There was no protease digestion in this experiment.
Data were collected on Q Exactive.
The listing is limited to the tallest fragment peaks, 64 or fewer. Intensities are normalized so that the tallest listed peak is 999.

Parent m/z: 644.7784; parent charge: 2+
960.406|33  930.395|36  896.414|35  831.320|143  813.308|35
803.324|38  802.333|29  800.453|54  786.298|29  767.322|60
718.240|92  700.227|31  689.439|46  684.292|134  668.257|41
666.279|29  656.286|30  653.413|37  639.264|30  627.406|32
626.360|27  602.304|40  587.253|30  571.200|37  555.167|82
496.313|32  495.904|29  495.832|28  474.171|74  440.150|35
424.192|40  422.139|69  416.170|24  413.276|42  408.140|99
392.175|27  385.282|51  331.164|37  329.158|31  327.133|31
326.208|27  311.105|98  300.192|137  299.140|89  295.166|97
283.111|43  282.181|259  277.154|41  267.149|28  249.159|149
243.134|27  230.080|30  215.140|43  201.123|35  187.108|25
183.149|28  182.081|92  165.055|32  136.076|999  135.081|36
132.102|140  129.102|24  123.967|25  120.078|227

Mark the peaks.
  132.102 y_1 +L
  295.166 y_2 +Y
  277.154 b_2 +LY
  392.175 b_3 +D
  684.292 b_5 +EY
  831.320 b_6 +M(+15.99)
  587.253 y_4-H2O
  666.279 b_5-H2O
  767.322 b_6-CH4SO
  813.308 b_6-H2O
  249.159 a_2
  803.324 a_6
  408.140 int YDE
  422.139 int EYM(+15.99)-H2O
  440.150 int EYM(+15.99)
  474.171 int YM(+15.99)Y
  571.200 int YDEY
  136.076 immonium Y

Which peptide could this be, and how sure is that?
#1 LYDEYM(+15.99)YYL: very high

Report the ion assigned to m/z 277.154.
The peak at m/z 277.154 belongs to b_2, i.e. the first 2 residues (LY), charge 1+.

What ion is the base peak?
That peak, m/z 136.076, is immonium Y: the immonium ion of tyrosine.

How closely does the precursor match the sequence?
The computed m/z is 644.7757; the error is therefore +4.1 ppm.